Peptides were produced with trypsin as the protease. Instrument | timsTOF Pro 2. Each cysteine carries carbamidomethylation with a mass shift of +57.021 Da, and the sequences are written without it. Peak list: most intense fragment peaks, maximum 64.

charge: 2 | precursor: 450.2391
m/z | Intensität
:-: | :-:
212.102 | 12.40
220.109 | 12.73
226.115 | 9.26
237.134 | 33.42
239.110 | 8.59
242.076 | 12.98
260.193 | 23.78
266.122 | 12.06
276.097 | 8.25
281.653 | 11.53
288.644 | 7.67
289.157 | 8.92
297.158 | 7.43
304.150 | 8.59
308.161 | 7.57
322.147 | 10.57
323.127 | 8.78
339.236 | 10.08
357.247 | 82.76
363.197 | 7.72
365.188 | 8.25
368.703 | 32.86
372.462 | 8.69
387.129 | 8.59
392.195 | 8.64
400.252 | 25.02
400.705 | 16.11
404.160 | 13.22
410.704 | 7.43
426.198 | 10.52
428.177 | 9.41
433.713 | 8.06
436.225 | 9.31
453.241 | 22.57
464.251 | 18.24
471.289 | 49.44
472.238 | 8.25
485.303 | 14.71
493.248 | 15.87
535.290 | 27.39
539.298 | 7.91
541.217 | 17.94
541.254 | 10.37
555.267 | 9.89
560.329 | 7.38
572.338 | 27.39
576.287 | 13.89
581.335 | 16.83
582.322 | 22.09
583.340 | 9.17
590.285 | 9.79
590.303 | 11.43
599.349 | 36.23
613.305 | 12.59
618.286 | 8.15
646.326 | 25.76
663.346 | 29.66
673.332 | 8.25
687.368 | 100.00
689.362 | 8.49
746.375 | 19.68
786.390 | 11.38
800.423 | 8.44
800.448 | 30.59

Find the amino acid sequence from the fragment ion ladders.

Precursor m/z 450.2391 at 2+ works out to 898.464 Da neutral mass.

y fragments, read from the C-terminus, starting with one water and one proton (19.018):
y2 260.193: +241.175 = possibly K + L/I
y4 464.251: +204.058 = possibly G + M(+15.99)
y5 535.290: +71.039 = A
y6 663.346: +128.056 = Q
y7 800.423: +137.077 = H
Remaining mass between the last y ion and MH+: 99.05 = V

Starting from a proton (1.007), the b series reads from the N-terminus:
b2 237.134: +236.127 = possibly H + V
b3 365.188: +128.054 = Q
b4 436.225: +71.037 = A
b5 493.248: +57.023 = G
From: last b ion; to: whole peptide (MH+ - H2O); difference: 388.21 = an unassigned stretch

Joining the ladders at b 493.248 and y 260.193: 147.04 = M(+15.99)

Sequence with mass gaps: VHQAGM(ox)[241.175].

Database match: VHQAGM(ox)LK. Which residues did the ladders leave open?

LK accounts for the 241.175 gap (calc. 241.179).
Its calculated mass is 898.469 Da, and the precursor gives 898.464.

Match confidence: almost certain, 99%
Annotated peaks: 471.289 [y5-CH4SO], 599.349 [y6-CH4SO], 237.134 [b2], 368.703 [y7-CH4SO++], 663.346 [y6], 535.290 [y5], 646.326 [y6-NH3], 400.252 [y4-CH4SO], 260.193 [y2], 464.251 [y4], 400.705 [y7++], 493.248 [b5], 576.287 [b6-CH4SO], 404.160 [int. QAGM(ox)], 436.225 [b4], 392.195 [y7-NH3++], 800.423 [y7], 276.097 [int. AGM(ox)], 365.188 [b3]